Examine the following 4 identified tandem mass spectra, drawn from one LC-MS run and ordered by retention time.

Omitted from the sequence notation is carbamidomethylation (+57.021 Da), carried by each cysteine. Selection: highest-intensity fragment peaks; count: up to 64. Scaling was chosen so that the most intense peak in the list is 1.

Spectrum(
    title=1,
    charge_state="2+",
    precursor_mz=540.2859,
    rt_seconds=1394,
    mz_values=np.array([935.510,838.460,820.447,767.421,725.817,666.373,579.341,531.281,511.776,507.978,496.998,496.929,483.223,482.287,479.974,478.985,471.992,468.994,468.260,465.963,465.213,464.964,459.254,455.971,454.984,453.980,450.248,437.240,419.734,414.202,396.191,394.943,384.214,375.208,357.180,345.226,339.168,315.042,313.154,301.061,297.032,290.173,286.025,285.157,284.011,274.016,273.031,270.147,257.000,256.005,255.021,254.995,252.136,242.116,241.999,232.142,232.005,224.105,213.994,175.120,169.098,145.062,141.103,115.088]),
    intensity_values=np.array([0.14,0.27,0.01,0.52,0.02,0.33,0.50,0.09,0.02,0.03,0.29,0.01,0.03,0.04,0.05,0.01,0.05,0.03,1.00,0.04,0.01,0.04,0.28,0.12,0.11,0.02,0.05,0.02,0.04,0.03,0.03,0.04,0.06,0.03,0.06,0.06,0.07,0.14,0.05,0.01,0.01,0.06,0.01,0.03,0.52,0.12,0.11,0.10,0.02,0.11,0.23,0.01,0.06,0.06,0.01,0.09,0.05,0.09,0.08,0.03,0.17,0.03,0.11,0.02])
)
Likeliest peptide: GSPATSPHLGR (confidence 0.99)
PTMs: none; Molecular formula: C45H74N16O15; Precursor neutral mass: 1078.557 Da
Fragment assignments:
468.260	y9^2
767.421	y7
579.341	y5
666.373	y6
459.254	y9-18^2
838.460	y8
169.098	internal PA
935.510	y9
141.103	internal PA-28
270.147	internal PAT
531.281	prec-18^2
224.105	b3-18
232.142	y2
345.226	y3
252.136	internal PAT-18
290.173	y5^2
384.214	y7^2
242.116	b3
357.180	internal SPAT
313.154	b4
482.287	y4
419.734	y8^2
375.208	y7-18^2
145.062	b2
396.191	b5-18
414.202	b5
175.120	y1
483.223	b6-18
285.157	a4
511.776	y10^2
820.447	y8-18

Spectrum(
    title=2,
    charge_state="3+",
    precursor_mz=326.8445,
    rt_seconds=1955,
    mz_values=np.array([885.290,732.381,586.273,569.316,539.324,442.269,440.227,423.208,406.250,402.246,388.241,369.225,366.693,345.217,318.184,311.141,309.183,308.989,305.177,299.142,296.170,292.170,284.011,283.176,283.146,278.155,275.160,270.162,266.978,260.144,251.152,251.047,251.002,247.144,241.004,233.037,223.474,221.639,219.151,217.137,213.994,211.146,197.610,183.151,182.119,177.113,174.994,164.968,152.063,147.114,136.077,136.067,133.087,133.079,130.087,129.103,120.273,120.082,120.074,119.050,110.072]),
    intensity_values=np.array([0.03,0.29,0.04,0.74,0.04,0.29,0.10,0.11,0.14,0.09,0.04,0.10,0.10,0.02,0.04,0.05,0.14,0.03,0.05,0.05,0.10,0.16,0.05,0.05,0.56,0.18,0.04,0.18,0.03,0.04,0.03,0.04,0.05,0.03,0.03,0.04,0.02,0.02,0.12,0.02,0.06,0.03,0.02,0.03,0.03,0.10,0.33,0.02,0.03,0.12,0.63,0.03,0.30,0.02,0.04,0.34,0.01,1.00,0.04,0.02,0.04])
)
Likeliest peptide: VFYYKMK (confidence 0.99)
PTMs: none; Molecular formula: C49H71N9O10S; Precursor neutral mass: 977.512 Da
Fragment assignments:
120.082	Imm-F
569.316	y4
136.077	Imm-Y
283.146	internal FY-28
129.103	y1-18
732.381	y5
278.155	y2
292.170	internal YK
406.250	y3
147.114	y1
219.151	a2
423.208	internal YKM
440.227	y6^2
366.693	y5^2
311.141	internal FY
260.144	y2-18
130.087	y1-17
586.273	internal YYKM
388.241	y3-18
247.144	b2

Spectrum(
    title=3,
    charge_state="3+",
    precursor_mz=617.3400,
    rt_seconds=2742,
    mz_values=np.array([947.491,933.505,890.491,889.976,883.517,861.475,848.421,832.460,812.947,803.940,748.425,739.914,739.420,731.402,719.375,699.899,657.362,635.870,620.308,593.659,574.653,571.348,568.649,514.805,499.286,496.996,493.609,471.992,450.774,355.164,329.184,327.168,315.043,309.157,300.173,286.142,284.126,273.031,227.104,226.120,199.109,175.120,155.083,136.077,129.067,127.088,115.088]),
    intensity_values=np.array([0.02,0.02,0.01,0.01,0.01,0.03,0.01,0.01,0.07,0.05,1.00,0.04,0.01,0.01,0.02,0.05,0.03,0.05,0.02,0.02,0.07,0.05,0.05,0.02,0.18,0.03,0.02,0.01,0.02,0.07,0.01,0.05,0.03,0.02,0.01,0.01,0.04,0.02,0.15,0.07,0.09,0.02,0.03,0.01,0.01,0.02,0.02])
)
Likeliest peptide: AGPEPQELQGIRQALSR (confidence 0.99)
PTMs: none; Molecular formula: C78H132N26O26; Precursor neutral mass: 1848.998 Da
Fragment assignments:
748.425	y13^2
227.104	internal PE
199.109	internal PE-28
226.120	b3
812.947	y14^2
574.653	y15^3
355.164	b4
327.168	a4
571.348	y10^2
635.870	y11^2
699.899	y12^2
803.940	y14-18^2
284.126	internal GPE
739.914	y13-17^2
861.475	y15^2
155.083	internal GP
175.120	y1
514.805	y9^2
593.659	y16^3
127.088	internal GP-28
450.774	y8^2
739.420	y13-18^2
129.067	b2
883.517	y8-17

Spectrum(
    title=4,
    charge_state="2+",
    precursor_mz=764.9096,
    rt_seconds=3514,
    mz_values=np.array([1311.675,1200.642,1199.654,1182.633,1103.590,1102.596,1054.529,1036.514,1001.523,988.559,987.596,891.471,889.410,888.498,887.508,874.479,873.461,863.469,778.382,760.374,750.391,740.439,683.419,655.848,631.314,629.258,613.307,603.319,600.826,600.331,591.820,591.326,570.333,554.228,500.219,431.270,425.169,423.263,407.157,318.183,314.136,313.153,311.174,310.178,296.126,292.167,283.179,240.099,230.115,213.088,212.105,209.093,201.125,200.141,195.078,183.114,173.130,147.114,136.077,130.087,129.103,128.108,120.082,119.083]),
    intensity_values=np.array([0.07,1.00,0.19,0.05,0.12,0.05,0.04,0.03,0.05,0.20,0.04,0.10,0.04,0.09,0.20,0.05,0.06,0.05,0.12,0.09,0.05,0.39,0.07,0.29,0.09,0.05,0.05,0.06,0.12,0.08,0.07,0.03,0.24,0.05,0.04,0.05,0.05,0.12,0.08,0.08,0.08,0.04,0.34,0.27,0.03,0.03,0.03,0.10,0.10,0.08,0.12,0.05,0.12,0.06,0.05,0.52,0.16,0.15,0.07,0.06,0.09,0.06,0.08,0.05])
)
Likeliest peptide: VTQPN[Deamidated]TFGLFLYK (confidence 0.99)
PTMs: deamidation on N5; Molecular formula: C74H109N15O20; Precursor neutral mass: 1527.805 Da
Fragment assignments:
1200.642	y10
183.114	b2-18
740.439	y6
311.174	b3-18
655.848	y11-18^2
310.178	y2
570.333	y4
988.559	y8
887.508	y7
173.130	a2
147.114	y1
600.826	y10^2
423.263	y3
201.125	b2
1103.590	y9
212.105	internal TQ-18
230.115	internal TQ
129.103	y1-18
631.314	internal PN[Deamidated]TFGL
213.088	internal PN[Deamidated]
120.082	Imm-F
318.183	internal FGL
314.136	internal PN[Deamidated]T
136.077	Imm-Y
1311.675	y11-17
683.419	y5
591.820	y10-18^2
130.087	y1-17
1182.633	y10-18
431.270	internal GLFL
292.167	y2-18
296.126	internal PN[Deamidated]T-18

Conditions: In terms of species, the sample is from Homo sapiens. Protease used: trypsin. Note that fragmentation was by HCD.